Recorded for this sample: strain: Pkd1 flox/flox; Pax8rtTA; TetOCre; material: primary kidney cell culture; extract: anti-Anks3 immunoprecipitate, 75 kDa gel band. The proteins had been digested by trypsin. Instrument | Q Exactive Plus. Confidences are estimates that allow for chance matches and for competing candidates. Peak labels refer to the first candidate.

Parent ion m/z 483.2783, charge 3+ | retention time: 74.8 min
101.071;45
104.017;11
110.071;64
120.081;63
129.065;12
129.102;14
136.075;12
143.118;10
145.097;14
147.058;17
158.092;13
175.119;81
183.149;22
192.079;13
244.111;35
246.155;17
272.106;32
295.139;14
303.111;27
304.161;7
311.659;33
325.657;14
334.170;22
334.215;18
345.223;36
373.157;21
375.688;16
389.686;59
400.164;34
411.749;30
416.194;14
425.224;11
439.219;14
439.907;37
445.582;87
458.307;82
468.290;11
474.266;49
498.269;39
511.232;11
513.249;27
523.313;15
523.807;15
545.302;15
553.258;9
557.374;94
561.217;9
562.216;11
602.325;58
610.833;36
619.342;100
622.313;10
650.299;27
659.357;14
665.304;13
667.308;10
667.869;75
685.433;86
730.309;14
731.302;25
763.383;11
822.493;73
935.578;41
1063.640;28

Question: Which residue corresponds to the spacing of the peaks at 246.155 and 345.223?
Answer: Peak-to-peak difference 99.068; matches valine (V), residue mass 99.068.

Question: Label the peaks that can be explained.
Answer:
m/z 175.119: y1 +R
m/z 246.155: y2 +A
m/z 345.223: y3 +V
m/z 458.307: y4 +I
m/z 557.374: y5 +V
m/z 685.433: y6 +Q
m/z 822.493: y7 +H
m/z 411.749: y7++
m/z 935.578: y8 +L
m/z 468.290: y8++
m/z 1063.640: y9 +Q
m/z 619.342: y10++ +C[+71.0371]
m/z 667.869: y11++ +P
m/z 445.582: y11+++
m/z 513.249: b4
m/z 763.383: b6 +LH
m/z 158.092: y1-NH3
m/z 523.807: y9-NH3++
m/z 610.833: y10-NH3++
m/z 659.357: y11-NH3++
m/z 183.149: a2
m/z 244.111: internal PC[+71.0371]-CO
m/z 272.106: internal PC[+71.0371]
m/z 303.111: internal C[+71.0371]Q
m/z 400.164: internal PC[+71.0371]Q
m/z 416.194: internal C[+71.0371]QL
m/z 101.071: imm Q
m/z 110.071: imm H

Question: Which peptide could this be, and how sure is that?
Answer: LPC[+71.0371]QLHQVIVAR
Assignment confidence: 0.90